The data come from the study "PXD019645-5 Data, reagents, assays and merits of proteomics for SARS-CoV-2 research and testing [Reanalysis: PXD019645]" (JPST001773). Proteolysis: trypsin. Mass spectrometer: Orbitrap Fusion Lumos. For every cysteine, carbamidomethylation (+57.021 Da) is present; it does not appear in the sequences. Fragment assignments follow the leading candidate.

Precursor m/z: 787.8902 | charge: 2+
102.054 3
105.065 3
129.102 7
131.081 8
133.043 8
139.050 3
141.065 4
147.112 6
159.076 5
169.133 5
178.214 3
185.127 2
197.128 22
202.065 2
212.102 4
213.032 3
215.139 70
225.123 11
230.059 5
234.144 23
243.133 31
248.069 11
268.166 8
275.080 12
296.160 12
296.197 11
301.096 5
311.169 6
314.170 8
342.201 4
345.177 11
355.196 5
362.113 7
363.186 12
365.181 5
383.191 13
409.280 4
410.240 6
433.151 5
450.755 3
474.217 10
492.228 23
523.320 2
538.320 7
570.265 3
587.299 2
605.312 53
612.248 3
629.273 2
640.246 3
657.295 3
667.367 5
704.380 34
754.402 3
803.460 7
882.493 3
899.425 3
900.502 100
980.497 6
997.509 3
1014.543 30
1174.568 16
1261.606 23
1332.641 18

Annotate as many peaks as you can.
  147.112 y1
  234.144 y2
  363.186 y3
  492.228 y4
  605.312 y5
  704.380 y6
  900.502 y8
  450.755 y8(2+)
  1014.543 y9
  1174.568 y10
  1261.606 y11
  1332.641 y12
  243.133 b2
  314.170 b3
  129.102 y1-H2O
  345.177 y3-H2O
  474.217 y4-H2O
  587.299 y5-H2O
  882.493 y8-H2O
  997.509 y9-NH3
  225.123 b2-H2O
  296.160 b3-H2O
  383.191 b4-H2O
  102.054 a1
  215.139 a2
  131.081 int. AS-CO
  141.065 int. AS-H2O
  159.076 int. AS
  169.133 int. PV-CO
  185.127 int. LA
  197.128 int. PV
  212.102 int. NP
  230.059 int. SC-H2O
  248.069 int. SC
  275.080 int. CN
  296.197 int. PVV
  311.169 int. NPV
  342.201 int. VLE
  362.113 int. SCN
  409.280 int. PVVL
  410.240 int. NPVV
  433.151 int. ASCN
  538.320 int. PVVLE
  667.367 int. PVVLEE
  133.043 C(cam) immonium

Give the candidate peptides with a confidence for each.
ELASCNPVVLEESK
Confidence: secure

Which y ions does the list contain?
y1, y2, y3, y4, y5, y6, y8, y9, y10, y11 and y12.

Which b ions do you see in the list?
b2 and b3.

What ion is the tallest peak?
The signal at m/z 900.502 corresponds to y8, namely the last 8 residues (PVVLEESK), charge 1+.

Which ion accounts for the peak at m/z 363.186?
The annotation at m/z 363.186 is y3, which stands for the last 3 residues (ESK), charge 1+.